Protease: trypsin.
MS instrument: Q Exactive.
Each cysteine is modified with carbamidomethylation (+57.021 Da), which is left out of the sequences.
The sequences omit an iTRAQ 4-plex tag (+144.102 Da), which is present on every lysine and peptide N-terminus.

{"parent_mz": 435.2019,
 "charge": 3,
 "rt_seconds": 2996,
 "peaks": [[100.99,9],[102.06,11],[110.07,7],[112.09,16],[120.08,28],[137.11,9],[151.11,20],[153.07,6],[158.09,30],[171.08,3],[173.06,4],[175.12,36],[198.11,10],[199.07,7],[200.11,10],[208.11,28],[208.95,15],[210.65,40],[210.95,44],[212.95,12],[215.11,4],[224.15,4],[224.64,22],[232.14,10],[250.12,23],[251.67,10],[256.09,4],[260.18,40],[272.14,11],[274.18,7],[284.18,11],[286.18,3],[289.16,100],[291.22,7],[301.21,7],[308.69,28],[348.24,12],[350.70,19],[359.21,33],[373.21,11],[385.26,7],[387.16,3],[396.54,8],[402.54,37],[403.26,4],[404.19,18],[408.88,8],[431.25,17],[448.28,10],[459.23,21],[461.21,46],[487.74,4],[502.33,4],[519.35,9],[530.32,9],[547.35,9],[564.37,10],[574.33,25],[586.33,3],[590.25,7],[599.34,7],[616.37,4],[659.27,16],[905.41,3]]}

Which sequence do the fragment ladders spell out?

The precursor ion at m/z 435.2019 carries charge 3+, so its neutral mass is 1302.584 Da.

Stepping through the y ions from the C-terminus, beginning from water plus a proton (19.018):
y1 175.12: +156.10 = R
y2 232.14: +57.02 = G
y3 289.16: +57.02 = G
y4 404.19: +115.03 = D
y5 461.21: +57.02 = G
y6 590.25: +129.04 = E
Delta mass, final y ion to intact peptide (MH+): 713.34 = a gap, left open

The b ladder begins at 1.007 (a proton) and is read from the N-terminus:
b1 301.21: +300.20 = R with the terminal +144.10
b2 448.28: +147.07 = F
b3 547.35: +99.07 = V

The complement of y 590.25 lies 167.00 from b 547.35: S(+79.97)

The peptide that matches is RFVS[+79.9663]EGDGGR, with a calculated mass of 1302.584 Da.

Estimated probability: 99%
Peak assignments: {"175.12": "y1", "232.14": "y2", "289.16": "y3", "404.19": "y4", "461.21": "y5", "590.25": "y6", "301.21": "b1", "151.11": "b1²⁺", "448.28": "b2", "224.64": "b2²⁺", "547.35": "b3", "274.18": "b3²⁺", "158.09": "y1-NH3", "215.11": "y2-NH3", "272.14": "y3-NH3", "387.16": "y4-NH3", "659.27": "y7-H3PO4", "905.41": "y9-H3PO4", "431.25": "b2-NH3", "530.32": "b3-NH3", "616.37": "b4-H3PO4", "308.69": "b4-H3PO4²⁺", "373.21": "b5-H3PO4²⁺", "459.23": "b7-H3PO4²⁺", "487.74": "b8-H3PO4²⁺", "519.35": "a3", "402.54": "precursor-H3PO4³⁺", "173.06": "internal-GD", "102.06": "Imm-E", "112.09": "Imm-R-NH3", "120.08": "Imm-F"}